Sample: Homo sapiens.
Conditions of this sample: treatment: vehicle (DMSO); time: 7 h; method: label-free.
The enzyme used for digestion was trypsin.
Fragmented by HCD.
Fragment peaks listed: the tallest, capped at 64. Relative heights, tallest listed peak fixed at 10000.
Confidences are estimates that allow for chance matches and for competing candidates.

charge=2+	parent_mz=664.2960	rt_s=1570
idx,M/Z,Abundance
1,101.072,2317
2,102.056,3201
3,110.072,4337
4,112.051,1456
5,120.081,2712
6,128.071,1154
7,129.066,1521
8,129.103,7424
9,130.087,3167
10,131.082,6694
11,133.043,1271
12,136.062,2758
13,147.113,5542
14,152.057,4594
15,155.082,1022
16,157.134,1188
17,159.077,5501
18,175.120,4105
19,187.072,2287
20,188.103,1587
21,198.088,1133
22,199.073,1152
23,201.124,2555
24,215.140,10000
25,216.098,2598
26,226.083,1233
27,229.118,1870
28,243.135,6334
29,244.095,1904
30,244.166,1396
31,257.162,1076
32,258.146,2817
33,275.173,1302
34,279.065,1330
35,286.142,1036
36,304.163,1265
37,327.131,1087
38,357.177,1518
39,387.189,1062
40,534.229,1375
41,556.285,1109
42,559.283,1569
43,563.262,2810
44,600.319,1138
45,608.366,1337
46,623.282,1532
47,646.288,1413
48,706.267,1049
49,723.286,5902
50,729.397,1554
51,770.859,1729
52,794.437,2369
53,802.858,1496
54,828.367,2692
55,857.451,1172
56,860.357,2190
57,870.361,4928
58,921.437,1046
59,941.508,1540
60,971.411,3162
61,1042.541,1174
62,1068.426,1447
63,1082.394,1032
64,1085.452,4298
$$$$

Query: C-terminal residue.
K = lysine.

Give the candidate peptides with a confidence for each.
LENTFC[+57.0215]C[+57.0215]QQK
Confidence: fairly high, 90%

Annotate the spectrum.
* 147.113 = y1
* 275.173 = y2
* 563.262 = y4
* 723.286 = y5
* 870.361 = y6
* 971.411 = y7
* 1085.452 = y8
* 243.135 = b2
* 357.177 = b3
* 129.103 = y1-18
* 130.087 = y1-17
* 257.162 = y2-18
* 258.146 = y2-17
* 706.267 = y5-17
* 1068.426 = y8-17
* 534.229 = y8-18(2+)
* 215.140 = a2
* 101.072 = Imm-Q
* 102.056 = Imm-E
* 120.081 = Imm-F
* 133.043 = Imm-C(cam)

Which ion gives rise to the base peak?
Peak m/z 215.140 -> a2: the first 2 residues (LE), charge 1+, minus CO.